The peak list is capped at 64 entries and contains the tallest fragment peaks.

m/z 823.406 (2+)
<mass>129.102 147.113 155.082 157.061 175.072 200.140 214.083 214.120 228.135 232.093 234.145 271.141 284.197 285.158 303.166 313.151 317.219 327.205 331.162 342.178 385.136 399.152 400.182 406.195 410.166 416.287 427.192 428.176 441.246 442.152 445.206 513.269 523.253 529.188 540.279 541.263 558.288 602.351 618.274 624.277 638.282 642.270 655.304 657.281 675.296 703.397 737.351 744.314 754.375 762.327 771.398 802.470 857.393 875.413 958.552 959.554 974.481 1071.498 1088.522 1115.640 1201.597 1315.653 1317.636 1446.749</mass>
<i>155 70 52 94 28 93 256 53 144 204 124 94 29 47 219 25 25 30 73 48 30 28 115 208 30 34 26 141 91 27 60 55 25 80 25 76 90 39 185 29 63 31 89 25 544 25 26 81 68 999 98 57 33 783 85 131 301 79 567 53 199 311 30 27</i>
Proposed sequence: SSGVNLNVISGPDGDSK (prob. 99%)
Formula: C67H112N20O28
Monoisotopic mass: 1644.7955 Da
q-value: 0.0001
What each peak is: 147.113: y1; 234.145: y2; 406.195: y4; 618.274: y6; 675.296: y7; 762.327: y8; 875.413: y9; 974.481: y10; 1088.522: y11; 1201.597: y12; 1315.653: y13; 175.072: b2; 232.093: b3; 331.162: b4; 445.206: b5; 558.288: b6; 771.398: b8; 129.102: y1-H2O; 657.281: y7-H2O; 744.314: y8-H2O; 857.393: y9-H2O; 1071.498: y11-NH3; 157.061: b2-H2O; 214.083: b3-H2O; 313.151: b4-H2O; 427.192: b5-H2O; 428.176: b5-NH3; 540.279: b6-H2O; 541.263: b6-NH3; 655.304: b7-NH3; 754.375: b8-NH3; 303.166: a4; 155.082: int GP; 200.140: int NL-CO; 214.120: int VN; 228.135: int NL; 271.141: int GVN; 327.205: int VNL; 342.178: int NLN; 385.136: int PDGD; 441.246: int VNLN

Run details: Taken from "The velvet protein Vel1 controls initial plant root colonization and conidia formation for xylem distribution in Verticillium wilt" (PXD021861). In terms of species, the sample is from Verticillium dahliae JR2. The peptides result from digestion with trypsin. Acquired on Q Exactive HF. Note that fragments of known charge are reported as if singly charged.